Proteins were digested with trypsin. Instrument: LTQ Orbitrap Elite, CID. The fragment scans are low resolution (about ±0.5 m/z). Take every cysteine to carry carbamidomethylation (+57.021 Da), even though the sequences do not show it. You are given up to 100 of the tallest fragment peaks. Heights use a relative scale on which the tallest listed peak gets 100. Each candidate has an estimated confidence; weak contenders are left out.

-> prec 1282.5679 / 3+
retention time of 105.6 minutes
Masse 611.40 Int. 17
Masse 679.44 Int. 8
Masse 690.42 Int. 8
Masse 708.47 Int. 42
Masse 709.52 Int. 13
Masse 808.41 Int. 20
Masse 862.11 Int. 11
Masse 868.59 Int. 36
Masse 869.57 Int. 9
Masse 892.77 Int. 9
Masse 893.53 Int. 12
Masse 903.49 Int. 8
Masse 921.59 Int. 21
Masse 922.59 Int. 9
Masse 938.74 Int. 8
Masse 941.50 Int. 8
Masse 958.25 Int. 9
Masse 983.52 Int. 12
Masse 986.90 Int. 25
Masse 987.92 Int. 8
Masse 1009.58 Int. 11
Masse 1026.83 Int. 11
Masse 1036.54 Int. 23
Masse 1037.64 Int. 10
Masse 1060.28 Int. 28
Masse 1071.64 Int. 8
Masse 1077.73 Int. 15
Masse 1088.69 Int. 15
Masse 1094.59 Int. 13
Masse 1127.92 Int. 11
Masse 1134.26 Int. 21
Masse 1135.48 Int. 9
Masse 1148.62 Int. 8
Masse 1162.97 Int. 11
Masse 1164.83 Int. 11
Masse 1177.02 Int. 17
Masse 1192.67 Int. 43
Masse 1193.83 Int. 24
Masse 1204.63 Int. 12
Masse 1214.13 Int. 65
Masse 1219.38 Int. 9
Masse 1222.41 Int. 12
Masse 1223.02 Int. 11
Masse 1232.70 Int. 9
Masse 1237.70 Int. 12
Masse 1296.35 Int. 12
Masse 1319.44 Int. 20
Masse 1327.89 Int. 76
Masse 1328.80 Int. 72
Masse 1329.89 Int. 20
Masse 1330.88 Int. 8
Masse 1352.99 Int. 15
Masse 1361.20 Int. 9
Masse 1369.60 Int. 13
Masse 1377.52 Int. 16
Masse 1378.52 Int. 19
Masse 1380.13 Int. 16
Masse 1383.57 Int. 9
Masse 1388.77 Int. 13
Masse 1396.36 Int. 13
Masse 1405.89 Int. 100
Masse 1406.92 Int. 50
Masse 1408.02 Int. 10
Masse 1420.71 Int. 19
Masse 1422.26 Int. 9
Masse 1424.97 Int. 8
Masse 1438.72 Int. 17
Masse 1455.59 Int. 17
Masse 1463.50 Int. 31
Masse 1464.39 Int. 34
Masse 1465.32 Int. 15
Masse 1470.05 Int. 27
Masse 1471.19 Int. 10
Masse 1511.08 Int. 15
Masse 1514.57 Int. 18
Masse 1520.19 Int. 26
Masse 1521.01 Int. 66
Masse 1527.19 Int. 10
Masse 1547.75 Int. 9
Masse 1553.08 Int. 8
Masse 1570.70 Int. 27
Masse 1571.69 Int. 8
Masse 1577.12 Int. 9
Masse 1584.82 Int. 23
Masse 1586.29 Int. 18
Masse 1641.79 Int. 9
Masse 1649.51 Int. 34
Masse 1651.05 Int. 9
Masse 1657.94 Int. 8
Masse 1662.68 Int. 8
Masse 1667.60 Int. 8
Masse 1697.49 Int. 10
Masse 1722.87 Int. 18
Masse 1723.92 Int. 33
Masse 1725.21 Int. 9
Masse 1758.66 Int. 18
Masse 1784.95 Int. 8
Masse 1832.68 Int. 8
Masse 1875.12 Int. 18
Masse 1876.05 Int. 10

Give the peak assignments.
  1405.89 y24^2+
  1327.89 y22^2+
  1192.67 b11
  708.47 y6
  868.59 y7
  1463.50 y25^2+
  1060.28 y18^2+
  1193.83 b11 13C
  1036.54 b9
  921.59 b8
  808.41 b7
  1420.71 b13
  611.40 y5
  709.52 y6 13C
  1388.77 b24^2+
  983.52 y8
  893.53 a8
  1037.64 b9 13C
  922.59 b8 13C
  1547.75 y13
  869.57 y7 13C
  1657.94 b29-H2O^2+
  679.44 b6
  903.49 b8-H2O
  1148.62 y29^3+
  690.42 y6-H2O

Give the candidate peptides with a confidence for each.
ALFAFEEIDGVDLCFFGMHVQEYGSDCPPPNQR (very high)

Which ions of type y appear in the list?
y5, y6, y7, y8, y13, y18, y22, y24, y25 and y29.

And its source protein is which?
Histone acetyltransferase p300 (EP300, Q09472), residues 1359 to 1391.